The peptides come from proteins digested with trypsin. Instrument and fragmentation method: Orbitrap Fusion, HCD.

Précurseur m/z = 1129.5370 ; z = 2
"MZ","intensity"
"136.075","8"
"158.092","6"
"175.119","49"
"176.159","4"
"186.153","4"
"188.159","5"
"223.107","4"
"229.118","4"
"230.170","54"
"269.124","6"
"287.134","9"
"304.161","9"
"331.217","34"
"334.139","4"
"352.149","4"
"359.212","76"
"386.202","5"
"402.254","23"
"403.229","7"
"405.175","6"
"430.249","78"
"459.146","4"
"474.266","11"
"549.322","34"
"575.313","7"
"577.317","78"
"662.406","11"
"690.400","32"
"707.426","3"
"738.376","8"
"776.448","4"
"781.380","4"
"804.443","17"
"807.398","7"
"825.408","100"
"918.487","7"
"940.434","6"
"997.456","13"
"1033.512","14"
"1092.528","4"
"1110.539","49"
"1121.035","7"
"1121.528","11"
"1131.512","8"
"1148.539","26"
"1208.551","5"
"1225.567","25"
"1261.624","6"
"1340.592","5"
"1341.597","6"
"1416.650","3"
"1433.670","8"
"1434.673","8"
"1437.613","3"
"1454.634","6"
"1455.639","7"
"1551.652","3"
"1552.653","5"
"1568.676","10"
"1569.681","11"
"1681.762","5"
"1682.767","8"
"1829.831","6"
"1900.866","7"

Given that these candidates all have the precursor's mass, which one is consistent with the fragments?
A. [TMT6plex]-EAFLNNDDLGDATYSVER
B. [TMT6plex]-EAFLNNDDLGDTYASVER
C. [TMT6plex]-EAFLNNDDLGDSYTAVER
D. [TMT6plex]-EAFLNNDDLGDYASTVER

Choice C, [TMT6plex]-EAFLNNDDLGDSYTAVER. Looking at matched b and y ions, we get 22 for A, 22 for B, 25 for C and 22 for D.

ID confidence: 0.99
Marked peaks: 175.12 is y1 +R; 304.16 is y2 +E; 403.23 is y3 +V; 474.27 is y4 +A; 575.31 is y5 +T; 738.38 is y6 +Y; 825.41 is y7 +S; 940.43 is y8 +D; 997.46 is y9 +G; 1110.54 is y10 +L; 1225.57 is y11 +D; 1340.59 is y12 +D; 1454.63 is y13 +N; 1568.68 is y14 +N; 1681.76 is y15 +L; 359.21 is b1 +[TMT6plex]-E; 430.25 is b2 +A; 577.32 is b3 +F; 690.40 is b4 +L; 804.44 is b5 +N; 918.49 is b6 +N; 1033.51 is b7 +D; 1148.54 is b8 +D; 1261.62 is b9 +L; 1433.67 is b11 +GD; 158.09 is y1-NH3; 287.13 is y2-NH3; 386.20 is y3-NH3; 807.40 is y7-H2O; 1092.53 is y10-H2O; 1437.61 is y13-NH3; 1551.65 is y14-NH3; 1131.51 is b8-NH3; 1416.65 is b11-NH3; 331.22 is a1; 402.25 is a2; 549.32 is a3; 662.41 is a4; 776.45 is a5; 1121.04 is precursor-NH3++; 229.12 is internal DL; 334.14 is internal SYT-H2O; 352.15 is internal SYT; 459.15 is internal NNDD; 136.08 is immonium Y; 230.17 is whole tag; 1121.53 is precursor-NH3++ iso1; 1341.60 is y12 iso1; 1434.67 is b11 iso1; 1455.64 is y13 iso1; 1552.65 is y14-NH3 iso1; 1569.68 is y14 iso1; 1682.77 is y15 iso1